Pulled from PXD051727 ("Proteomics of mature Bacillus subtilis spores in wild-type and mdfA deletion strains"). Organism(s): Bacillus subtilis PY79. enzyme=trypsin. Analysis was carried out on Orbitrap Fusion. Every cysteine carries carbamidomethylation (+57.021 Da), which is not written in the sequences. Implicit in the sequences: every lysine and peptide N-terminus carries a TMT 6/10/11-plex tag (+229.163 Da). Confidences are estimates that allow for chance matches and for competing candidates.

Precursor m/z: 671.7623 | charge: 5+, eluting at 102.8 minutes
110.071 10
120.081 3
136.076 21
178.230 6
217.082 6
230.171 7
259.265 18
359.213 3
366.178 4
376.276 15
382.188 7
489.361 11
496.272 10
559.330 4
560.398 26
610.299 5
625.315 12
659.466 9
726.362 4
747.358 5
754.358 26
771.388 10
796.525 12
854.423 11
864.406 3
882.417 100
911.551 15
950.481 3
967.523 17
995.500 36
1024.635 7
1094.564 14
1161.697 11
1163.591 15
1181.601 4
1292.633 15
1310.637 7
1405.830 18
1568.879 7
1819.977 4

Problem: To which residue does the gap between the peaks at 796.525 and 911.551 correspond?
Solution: Peak-to-peak difference 115.026; matches aspartate (D), residue mass 115.027.

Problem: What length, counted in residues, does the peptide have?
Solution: 24 residues.

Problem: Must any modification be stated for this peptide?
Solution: Negative.

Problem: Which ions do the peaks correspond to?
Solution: 376.276 is y(1), 489.361 is y(2), 560.398 is y(3), 659.466 is y(4), 796.525 is y(5), 911.551 is y(6), 1024.635 is y(7), 1161.697 is y(8), 1568.879 is y(11), 359.213 is b(1), 496.272 is b(2), 625.315 is b(3), 754.358 is b(4), 882.417 is b(5), 995.500 is b(6), 1094.564 is b(7), 1181.601 is b(8), 1310.637 is b(9), 864.406 is b(5)-H2O, 1163.591 is b(8)-H2O, 1292.633 is b(9)-H2O, 726.362 is a(4), 854.423 is a(5), 217.082 is internal SE, 366.178 is internal HID, 382.188 is internal PFH, 610.299 is internal PFHID, 747.358 is internal PFHIDH, 110.071 is imm. H, 120.081 is imm. F, 136.076 is imm. Y, 230.171 is cleaved tag

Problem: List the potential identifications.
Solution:
- EHEEQIVSEILSYYPFHIDHVALK	99%

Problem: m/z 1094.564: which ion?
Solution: Ion: b(7). m/z: 1094.564. Corresponds to the first 7 residues (EHEEQIV), charge 1+.